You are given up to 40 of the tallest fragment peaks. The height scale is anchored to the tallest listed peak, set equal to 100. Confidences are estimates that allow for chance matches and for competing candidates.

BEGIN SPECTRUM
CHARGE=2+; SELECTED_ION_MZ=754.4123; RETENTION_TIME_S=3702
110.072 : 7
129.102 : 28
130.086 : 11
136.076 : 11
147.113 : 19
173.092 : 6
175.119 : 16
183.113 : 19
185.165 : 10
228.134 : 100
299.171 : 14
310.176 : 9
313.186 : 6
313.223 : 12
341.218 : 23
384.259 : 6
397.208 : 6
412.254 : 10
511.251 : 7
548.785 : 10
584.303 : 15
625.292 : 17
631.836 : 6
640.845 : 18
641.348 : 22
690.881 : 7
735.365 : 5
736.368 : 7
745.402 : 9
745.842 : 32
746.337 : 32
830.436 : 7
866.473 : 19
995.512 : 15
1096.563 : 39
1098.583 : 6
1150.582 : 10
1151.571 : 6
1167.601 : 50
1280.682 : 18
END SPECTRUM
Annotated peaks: 129.102 = y1-18 | 130.086 = y1-17 | 136.076 = imm Y | 147.113 = y1 | 173.092 = AT internal | 228.134 = b3 | 310.176 = y2 | 313.223 = a4 | 341.218 = b4 | 384.259 = a5 | 397.208 = y3 | 412.254 = b5 | 511.251 = y4 | 548.785 = y9^2+ | 584.303 = y10^2+ | 625.292 = y5 | 631.836 = y11-18^2+ | 640.845 = y11^2+ | 641.348 = y11^2+ M+1 | 736.368 = y6-17 | 745.402 = prec-18^2+ | 866.473 = y7 | 995.512 = y8 | 1096.563 = y9 | 1150.582 = y10-17 | 1167.601 = y10 | 1280.682 = y11
Assignment: GAVIATELKNNSYK
Match confidence: confident
PTMs: none | Elemental formula: C66H110N18O22 | Precursor mass error: +3.9 ppm | Explained intensity: 75% | Bonds covered: 10 of 13 | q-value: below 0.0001 | Observed mass: 1506.810 Da | Residues the ladder does not order: G1-V3, L8-K9

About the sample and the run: The study's record names Homo sapiens and Mus musculus. Cleavage enzyme: trypsin. The data come from Q Exactive.